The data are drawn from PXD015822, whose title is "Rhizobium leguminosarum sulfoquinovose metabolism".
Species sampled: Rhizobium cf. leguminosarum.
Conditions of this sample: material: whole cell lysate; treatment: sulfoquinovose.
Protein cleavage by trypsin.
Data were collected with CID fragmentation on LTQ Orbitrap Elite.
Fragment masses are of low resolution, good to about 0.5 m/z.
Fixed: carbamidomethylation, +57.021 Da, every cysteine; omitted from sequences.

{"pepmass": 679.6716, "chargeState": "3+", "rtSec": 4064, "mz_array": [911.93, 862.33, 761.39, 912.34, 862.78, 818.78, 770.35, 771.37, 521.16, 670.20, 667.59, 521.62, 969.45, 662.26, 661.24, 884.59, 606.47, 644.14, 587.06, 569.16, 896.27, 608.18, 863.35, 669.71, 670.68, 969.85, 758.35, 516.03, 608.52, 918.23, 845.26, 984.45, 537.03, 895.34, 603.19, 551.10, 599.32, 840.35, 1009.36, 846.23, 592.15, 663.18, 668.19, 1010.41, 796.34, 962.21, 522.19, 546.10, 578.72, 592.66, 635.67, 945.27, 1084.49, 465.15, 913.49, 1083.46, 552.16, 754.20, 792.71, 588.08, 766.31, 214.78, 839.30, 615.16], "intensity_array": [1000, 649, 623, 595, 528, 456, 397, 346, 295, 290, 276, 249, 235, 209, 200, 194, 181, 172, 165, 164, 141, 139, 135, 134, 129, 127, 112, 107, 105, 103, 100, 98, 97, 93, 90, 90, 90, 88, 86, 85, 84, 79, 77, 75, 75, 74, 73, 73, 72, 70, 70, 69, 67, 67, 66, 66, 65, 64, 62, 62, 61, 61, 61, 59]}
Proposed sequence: VDVSDPVAAWTEHNANLAK (0.99)
Chemical formula: C89H137N25O30; Mass error: -1.6 ppm; Neutral mass: 2035.993 Da; Stretches of unproven order: D5-A9, E12-K19
Peak labels: 516.03 [b5 or y5], 521.16 [b10++], 592.15 [y10++], 608.52 [y17+++], 761.39 [y14++ or b14++], 818.78 [y15++], 862.33 [y16++], 896.27 [y8], 911.93 [y17++], 969.45 [y18++]